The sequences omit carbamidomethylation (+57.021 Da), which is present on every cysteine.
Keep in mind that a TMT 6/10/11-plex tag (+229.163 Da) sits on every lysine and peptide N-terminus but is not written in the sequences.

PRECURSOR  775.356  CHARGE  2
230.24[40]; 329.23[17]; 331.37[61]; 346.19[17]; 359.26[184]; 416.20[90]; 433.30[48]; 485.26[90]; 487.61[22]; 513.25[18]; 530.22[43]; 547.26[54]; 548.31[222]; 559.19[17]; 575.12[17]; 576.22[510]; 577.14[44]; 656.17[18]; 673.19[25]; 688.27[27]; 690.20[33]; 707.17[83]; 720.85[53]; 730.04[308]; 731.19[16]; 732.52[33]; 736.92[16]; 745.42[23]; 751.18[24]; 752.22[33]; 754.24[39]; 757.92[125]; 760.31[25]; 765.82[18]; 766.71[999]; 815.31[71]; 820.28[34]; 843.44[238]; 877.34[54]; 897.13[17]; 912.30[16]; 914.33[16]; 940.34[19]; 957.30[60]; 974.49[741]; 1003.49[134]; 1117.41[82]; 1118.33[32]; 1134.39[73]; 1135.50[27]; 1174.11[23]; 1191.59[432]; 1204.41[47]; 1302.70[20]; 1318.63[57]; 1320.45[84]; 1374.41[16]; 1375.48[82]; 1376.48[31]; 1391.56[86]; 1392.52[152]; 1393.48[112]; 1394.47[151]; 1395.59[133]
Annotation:
y3: 346.19
y4: 433.30
y5: 547.26
y6: 707.17
y7: 820.28
y8: 877.34
y9: 974.49
y9 2+: 487.61
y10: 1134.39
y11: 1191.59
b1: 359.26
b2: 416.20
b3: 576.22
b4: 673.19
b5: 730.04
b6: 843.44
b7: 1003.49
b8: 1117.41
b9: 1204.41
b10: 1318.63
b11: 1375.48
y5-NH3: 530.22
y6-NH3: 690.20
y9-NH3: 957.30
a1: 331.37
a3: 548.31
a6: 815.31
p-H2O 2+: 766.71
b3 13C: 577.14
b5 13C: 731.19
b8 13C: 1118.33
y10 13C: 1135.50
b11 13C: 1376.48
Top candidate: EGCPGLCNSNGR (99%)
Formula: C57[13C]4H101N20[15N]O22S2
Calculated mass: 1548.6976 Da
Matched intensity: 77%
Backbone bonds with an ion: 11 of 11
Taxon: Mus musculus

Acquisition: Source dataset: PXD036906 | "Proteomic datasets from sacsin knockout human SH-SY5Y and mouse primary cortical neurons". Species: Mus musculus. The digesting enzyme was trypsin. Fragmentation used: CID. MS2 resolution: low (0.5 m/z tolerance).